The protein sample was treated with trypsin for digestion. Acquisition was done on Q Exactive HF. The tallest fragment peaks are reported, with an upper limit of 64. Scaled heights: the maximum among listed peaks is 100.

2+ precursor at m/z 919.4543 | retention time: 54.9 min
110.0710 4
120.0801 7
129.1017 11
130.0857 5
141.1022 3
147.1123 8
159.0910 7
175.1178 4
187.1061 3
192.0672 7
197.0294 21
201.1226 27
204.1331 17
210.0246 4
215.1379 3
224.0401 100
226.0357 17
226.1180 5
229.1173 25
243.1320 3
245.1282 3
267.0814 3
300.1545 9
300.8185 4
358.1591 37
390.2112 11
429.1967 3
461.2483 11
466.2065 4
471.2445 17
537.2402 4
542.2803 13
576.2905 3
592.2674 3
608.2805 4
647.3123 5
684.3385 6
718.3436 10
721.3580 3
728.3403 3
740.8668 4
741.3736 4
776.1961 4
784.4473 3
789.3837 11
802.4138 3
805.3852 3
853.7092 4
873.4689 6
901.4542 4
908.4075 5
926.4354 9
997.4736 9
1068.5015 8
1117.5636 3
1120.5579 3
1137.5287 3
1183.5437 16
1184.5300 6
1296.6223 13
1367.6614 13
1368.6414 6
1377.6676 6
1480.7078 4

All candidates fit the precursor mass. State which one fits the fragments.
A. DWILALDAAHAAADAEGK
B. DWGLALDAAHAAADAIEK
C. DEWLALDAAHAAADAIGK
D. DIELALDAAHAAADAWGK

D: DIELALDAAHAAADAWGK. b and y ion matches: 2 for A, 1 for B, 2 for C and 22 for D.

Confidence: 0.99
Fragment matches: immonium H 110.0710, y1-H2O 129.1017, y1-NH3 130.0857, y1 147.1123, immonium W 159.0910, y2-NH3 187.1061, a2 201.1226, y2 204.1331, internal IE-CO 215.1379, b2 229.1173, internal IE 243.1320, internal ALD 300.1545, b3 358.1591, y3 390.2112, y4 461.2483, b4 471.2445, b5 542.2803, y12++ 592.2674, y6 647.3123, y14++ 684.3385, y7 718.3436, y15++ 740.8668, y15++ M+1 741.3736, y8 789.3837, y9 926.4354, y10 997.4736, y11 1068.5015, b11 1120.5579, y12 1183.5437, y13 1296.6223, y14 1367.6614, b14 1377.6676